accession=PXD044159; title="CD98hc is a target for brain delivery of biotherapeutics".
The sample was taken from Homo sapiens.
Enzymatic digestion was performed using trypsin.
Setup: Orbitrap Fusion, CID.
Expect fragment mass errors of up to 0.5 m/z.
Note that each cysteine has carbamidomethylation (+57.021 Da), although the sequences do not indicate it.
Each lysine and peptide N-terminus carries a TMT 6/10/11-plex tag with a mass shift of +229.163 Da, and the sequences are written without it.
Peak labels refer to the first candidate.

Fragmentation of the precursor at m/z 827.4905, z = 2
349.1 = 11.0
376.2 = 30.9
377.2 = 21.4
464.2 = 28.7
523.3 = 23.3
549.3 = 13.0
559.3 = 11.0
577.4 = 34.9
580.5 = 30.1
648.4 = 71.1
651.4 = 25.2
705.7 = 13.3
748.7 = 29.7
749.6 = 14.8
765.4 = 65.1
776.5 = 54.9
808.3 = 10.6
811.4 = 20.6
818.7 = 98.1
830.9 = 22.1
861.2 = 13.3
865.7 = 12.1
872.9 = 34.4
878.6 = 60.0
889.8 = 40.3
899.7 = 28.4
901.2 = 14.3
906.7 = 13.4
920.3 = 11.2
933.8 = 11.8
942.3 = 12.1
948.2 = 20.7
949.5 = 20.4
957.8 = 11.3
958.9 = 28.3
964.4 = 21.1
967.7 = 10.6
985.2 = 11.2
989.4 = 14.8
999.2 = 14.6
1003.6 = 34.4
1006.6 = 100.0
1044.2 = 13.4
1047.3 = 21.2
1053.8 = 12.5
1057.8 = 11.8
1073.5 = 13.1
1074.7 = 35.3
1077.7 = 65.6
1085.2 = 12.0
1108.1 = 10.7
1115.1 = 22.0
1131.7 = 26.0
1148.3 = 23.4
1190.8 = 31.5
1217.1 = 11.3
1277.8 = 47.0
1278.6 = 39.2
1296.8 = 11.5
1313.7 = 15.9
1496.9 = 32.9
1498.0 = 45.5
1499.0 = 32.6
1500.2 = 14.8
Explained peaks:
376.2 → y1 +K
523.3 → y2 +F
580.5 → y3 +G
651.4 → y4 +A
765.4 → y5 +N
878.6 → y6 +L
949.5 → y7 +A
1006.6 → y8 +G
1077.7 → y9 +A
1190.8 → y10 +L
1277.8 → y11 +S
464.2 → b2 +FS
577.4 → b3 +L
648.4 → b4 +A
776.5 → b6 +GA
1003.6 → b8 +LN
1074.7 → b9 +A
1131.7 → b10 +G
559.3 → b3-H2O
549.3 → a3
818.7 → parent-H2O^2
Candidate: FSLAGALNAGFK
P(correct): 99%
Close rivals: none
Theoretical neutral mass: 1652.9656 Da; Precursor error: +0.5 ppm; Share of listed intensity explained: 53%; Cleavages seen: 11 of 11; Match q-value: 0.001; Species: Homo sapiens; Peptide ends: one end was not made by the enzyme; Residues whose order the peaks leave open: none